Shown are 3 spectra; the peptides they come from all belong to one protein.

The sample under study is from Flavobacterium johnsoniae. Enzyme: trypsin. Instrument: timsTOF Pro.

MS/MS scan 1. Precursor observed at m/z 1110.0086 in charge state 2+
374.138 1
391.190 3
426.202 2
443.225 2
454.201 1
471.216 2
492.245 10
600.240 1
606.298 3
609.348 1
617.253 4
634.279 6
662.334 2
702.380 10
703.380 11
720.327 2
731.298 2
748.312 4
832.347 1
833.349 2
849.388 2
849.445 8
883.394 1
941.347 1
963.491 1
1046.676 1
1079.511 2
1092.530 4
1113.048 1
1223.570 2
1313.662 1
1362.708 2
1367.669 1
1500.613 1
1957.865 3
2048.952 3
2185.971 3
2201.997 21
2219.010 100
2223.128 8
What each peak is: 391.190 [y3+] | 492.245 [y4+] | 702.380 [y6+] | 849.445 [y7+] | 963.491 [y8+] | 1092.530 [y9+] | 1223.570 [y10+] | 471.216 [b5+] | 634.279 [b6+] | 748.312 [b7+] | 849.388 [b8+] | 454.201 [b5-NH3+] | 617.253 [b6-NH3+] | 731.298 [b7-NH3+] | 832.347 [b8-NH3+] | 1500.613 [b13-NH3+] | 443.225 [a5+] | 720.327 [a7+] | 2219.010 [precursor+]
Hits: {"GNEGLYNTFMENFPITDTR": "99%"}

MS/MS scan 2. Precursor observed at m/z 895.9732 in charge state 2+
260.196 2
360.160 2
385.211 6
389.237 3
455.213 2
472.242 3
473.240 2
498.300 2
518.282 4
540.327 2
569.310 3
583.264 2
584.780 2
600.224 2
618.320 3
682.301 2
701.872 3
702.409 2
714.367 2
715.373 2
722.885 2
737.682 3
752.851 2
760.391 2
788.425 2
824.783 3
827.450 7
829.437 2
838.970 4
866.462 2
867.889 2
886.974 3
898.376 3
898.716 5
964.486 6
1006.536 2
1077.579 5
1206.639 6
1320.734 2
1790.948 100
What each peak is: 260.196 [y2+] | 389.237 [y3+] | 518.282 [y4+] | 702.409 [y6+] | 964.486 [y8+] | 1077.579 [y9+] | 1206.639 [y10+] | 472.242 [b4+] | 714.367 [b6+] | 827.450 [b7+] | 701.872 [b12++] | 455.213 [b4-NH3+] | 886.974 [precursor-H2O++] | 1790.948 [precursor+]
Hits: {"DKDILEIFDLAEEIK": "99%"}

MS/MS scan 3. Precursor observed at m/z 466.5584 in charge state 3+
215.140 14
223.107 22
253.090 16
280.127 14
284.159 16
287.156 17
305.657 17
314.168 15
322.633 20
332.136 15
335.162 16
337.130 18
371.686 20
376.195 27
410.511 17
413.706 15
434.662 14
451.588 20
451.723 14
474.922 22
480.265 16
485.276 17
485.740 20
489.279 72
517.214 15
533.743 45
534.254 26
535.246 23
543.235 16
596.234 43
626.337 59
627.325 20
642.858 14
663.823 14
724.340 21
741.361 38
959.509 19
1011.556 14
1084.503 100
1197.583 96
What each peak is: 376.195 [y3+] | 489.279 [y4+] | 626.337 [y5+] | 741.361 [y6+] | 1084.503 [y9+] | 1197.583 [y10+] | 663.823 [y11++] | 314.168 [b3+] | 724.340 [y6-NH3+] | 533.743 [y9-H2O++]
Hits: {"AEIDDIDHLSNR": "99%"}

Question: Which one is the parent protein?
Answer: DNA-directed RNA polymerase subunit beta (rpoB, A5FIJ3).

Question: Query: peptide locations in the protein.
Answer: GNEGLYNTFMENFPITDTR (45-63), DKDILEIFDLAEEIK (212-226), AEIDDIDHLSNR (400-411).

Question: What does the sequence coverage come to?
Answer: 4% coverage, from 46 of 1270 residues.